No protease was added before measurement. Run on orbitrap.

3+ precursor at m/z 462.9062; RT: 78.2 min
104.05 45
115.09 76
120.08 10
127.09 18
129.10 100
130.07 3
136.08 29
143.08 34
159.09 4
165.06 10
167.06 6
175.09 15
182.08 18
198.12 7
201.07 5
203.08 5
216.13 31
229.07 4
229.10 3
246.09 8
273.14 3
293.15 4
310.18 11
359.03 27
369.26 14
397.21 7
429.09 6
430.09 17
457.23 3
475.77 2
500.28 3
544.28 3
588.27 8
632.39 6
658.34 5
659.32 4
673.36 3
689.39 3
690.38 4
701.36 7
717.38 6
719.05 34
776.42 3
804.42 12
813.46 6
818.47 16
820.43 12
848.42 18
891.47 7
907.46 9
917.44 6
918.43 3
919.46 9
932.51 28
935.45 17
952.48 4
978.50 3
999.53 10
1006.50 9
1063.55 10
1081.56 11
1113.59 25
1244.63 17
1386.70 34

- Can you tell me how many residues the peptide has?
  Its length is 11 residues.

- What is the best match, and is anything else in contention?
  AAMNWRLFSKY
Posterior probability: 99%

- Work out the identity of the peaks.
  a(2): 115.09
Imm-M: 104.05
precursor: 1386.70
b(2): 143.08
Imm-Y: 136.08
y(8): 1113.59
y(1): 182.08
y(9): 1244.63
y(2): 310.18
Imm-F: 120.08
MNWR internal: 588.27
y(3): 397.21
y(6): 813.46
y(10)++: 658.34
Imm-W: 159.09
y(2)-NH3: 293.15
precursor-NH3+++: 457.23
y(7)++: 500.28
y(4): 544.28

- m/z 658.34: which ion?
  m/z: 658.34 | Ion: y(10)++ | Description: the last 10 residues (AMNWRLFSKY), charge 2+